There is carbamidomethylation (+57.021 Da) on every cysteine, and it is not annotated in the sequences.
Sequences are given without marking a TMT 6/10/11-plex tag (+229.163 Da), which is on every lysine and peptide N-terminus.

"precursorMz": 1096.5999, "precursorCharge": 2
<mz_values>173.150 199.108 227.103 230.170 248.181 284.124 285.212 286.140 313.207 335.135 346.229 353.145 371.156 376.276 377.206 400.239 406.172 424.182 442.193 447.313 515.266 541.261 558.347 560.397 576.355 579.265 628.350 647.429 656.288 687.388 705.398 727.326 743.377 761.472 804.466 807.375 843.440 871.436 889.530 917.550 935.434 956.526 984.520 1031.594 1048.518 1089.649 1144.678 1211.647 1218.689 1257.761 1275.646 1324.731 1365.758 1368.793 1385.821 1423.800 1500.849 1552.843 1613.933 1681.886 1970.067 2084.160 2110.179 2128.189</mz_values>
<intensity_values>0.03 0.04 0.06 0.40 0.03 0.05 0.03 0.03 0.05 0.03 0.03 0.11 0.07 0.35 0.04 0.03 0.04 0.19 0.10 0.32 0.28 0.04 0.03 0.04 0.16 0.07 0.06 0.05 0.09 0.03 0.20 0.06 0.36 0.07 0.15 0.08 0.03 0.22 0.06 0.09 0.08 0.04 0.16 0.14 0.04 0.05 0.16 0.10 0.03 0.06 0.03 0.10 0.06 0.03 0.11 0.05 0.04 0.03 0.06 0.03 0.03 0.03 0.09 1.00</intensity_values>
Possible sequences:
1. M[+15.9949]SDLDQILNLVEEAK (confidence 99%)
Formula: C89[13C]8H164N20[15N]2O32S; Precursor mass error: +1.9 ppm; Explained intensity: 61%; Backbone bonds with an ion: 13 of 14; Stretches of unproven order: S2-D3
Marked peaks: 230.17 (whole tag); 376.28 (y(1)); 377.21 (b(1)); 400.24 (b(2)-CH4SO); 447.31 (y(2)); 515.27 (b(3)-CH4SO); 558.35 (y(3)-H2O); 576.36 (y(3)); 579.27 (b(3)); 628.35 (b(4)-CH4SO); 687.39 (y(4)-H2O); 705.40 (y(4)); 743.38 (b(5)-CH4SO); 804.47 (y(5)); 807.38 (b(5)); 871.44 (b(6)-CH4SO); 917.55 (y(6)); 935.43 (b(6)); 984.52 (b(7)-CH4SO); 1031.59 (y(7)); 1048.52 (b(7)); 1144.68 (y(8)); 1211.65 (b(9)-CH4SO); 1257.76 (y(9)); 1275.65 (b(9)); 1324.73 (b(10)-CH4SO); 1368.79 (y(10)-NH3); 1385.82 (y(10)); 1423.80 (b(11)-CH4SO); 1500.85 (y(11)); 1552.84 (b(12)-CH4SO); 1613.93 (y(12)); 1681.89 (b(13)-CH4SO)

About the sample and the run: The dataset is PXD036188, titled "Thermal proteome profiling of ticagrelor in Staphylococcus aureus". organism=Staphylococcus aureus. Recorded for this sample: tmt mix: ticagrelor doses and temperatures (2D thermal proteome profiling). The enzyme used for digestion was trypsin. The mass spectrometer was Q Exactive.